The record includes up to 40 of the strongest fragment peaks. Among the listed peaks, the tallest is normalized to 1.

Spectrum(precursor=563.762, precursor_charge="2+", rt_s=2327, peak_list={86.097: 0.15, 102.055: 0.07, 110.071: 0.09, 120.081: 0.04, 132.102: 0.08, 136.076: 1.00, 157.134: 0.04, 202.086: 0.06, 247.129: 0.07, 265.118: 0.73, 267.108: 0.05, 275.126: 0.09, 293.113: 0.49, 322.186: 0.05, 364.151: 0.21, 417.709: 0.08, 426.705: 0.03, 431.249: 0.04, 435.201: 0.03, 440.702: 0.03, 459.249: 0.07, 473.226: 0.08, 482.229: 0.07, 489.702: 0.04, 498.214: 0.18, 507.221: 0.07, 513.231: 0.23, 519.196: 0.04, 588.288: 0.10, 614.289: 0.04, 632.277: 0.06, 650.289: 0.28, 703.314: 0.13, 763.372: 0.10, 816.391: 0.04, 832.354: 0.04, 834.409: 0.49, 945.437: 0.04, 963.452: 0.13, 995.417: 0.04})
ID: YEAIHHEDL 99%
Backbone bonds with an ion: 7 of 8; From protein: Tyrosine-protein kinase HCK (HCK, P08631); Protein positions: 89-97; Order not shown by the fragments: H6-E7
Fragment annotation:
ion	m/z
y1+	132.102
y2+	247.129
y4+	513.231
y5+	650.289
y6+	763.372
y7+	834.409
y7++	417.709
y8+	963.452
y8++	482.229
b2+	293.113
b3+	364.151
b5+	614.289
b7++	440.702
b8+	995.417
b8++	498.214
y5-H2O+	632.277
y7-H2O+	816.391
y8-H2O+	945.437
y8-H2O++	473.226
a2+	265.118
internal HE	267.108
internal HH	275.126
internal AIH	322.186
internal AIHH	459.249
internal HHED	519.196
imm(L/I)	86.097
imm(E)	102.055
imm(H)	110.071
imm(Y)	136.076

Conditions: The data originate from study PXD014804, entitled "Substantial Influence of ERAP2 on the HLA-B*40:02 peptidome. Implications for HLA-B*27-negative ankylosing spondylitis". Sample species: Homo sapiens. Protease: none. Instrument: Q Exactive, HCD.